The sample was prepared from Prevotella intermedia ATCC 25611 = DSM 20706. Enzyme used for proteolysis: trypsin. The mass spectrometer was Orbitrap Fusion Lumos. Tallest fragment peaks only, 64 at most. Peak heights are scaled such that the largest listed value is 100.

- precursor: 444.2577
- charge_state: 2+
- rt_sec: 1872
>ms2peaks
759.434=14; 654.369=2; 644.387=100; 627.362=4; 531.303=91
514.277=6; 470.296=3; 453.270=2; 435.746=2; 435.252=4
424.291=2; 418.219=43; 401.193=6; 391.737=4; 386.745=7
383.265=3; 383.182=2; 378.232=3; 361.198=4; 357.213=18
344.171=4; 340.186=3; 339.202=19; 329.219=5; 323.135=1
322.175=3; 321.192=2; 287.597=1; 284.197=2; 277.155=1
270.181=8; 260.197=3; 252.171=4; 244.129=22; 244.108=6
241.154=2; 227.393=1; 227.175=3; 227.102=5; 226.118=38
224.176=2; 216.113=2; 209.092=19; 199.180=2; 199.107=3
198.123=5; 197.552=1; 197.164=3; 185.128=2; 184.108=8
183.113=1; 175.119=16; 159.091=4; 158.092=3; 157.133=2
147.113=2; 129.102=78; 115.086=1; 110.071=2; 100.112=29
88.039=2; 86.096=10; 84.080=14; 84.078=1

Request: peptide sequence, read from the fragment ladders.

The precursor is at m/z 444.2577, its charge is 2+, and its neutral mass is 886.501 Da.

y series | from C-terminus | start H2O + H+ (19.018):
y1 175.119: +156.101 = R
y2 361.198: +186.079 = W
y3 418.219: +57.021 = G
y4 531.303: +113.084 = L/I
y5 644.387: +113.084 = L/I
Remainder from the last y ion to MH+: 243.12 = tentatively D + K, or R + S, order unknown

With a proton (1.007) as the starting point, the b ladder from the N-terminus reads:
b2 244.129: +243.122 = tentatively D + K, or R + S, order unknown
b3 357.213: +113.084 = L/I
b4 470.296: +113.083 = L/I
Gap between the last b ion and the whole peptide (MH+, less water): 399.20 = an unread stretch

Combined: [243.122]LLGWR. These steps give only the mass of each gap. I and L are not distinguished.

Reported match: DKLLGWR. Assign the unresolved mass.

- DK: calculated 243.122, observed 243.122
Peptide mass: 886.502 Da (calculated).

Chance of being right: 99%
Labelled peaks: 644.387 y5, 531.303 y4, 418.219 y3, 226.118 b2-H2O, 244.129 b2, 339.202 b3-H2O, 357.213 b3, 175.119 y1, 84.080 immonium K-NH3, 86.096 immonium L/I, 386.745 y6++, 244.108 int. GW, 401.193 y3-NH3, 514.277 y4-NH3, 227.102 b2-NH3, 329.219 a3, 435.252 precursor-H2O++, 344.171 y2-NH3, 627.362 y5-NH3, 159.091 immonium W, 361.198 y2, 158.092 y1-NH3, 378.232 y6-NH3++, 227.175 int. LL, 340.186 b3-NH3, 470.296 b4, 435.746 precursor-NH3++, 216.113 int. GW-CO, 88.039 a1, 284.197 int. LLG, 199.180 int. LL-CO, 453.270 b4-NH3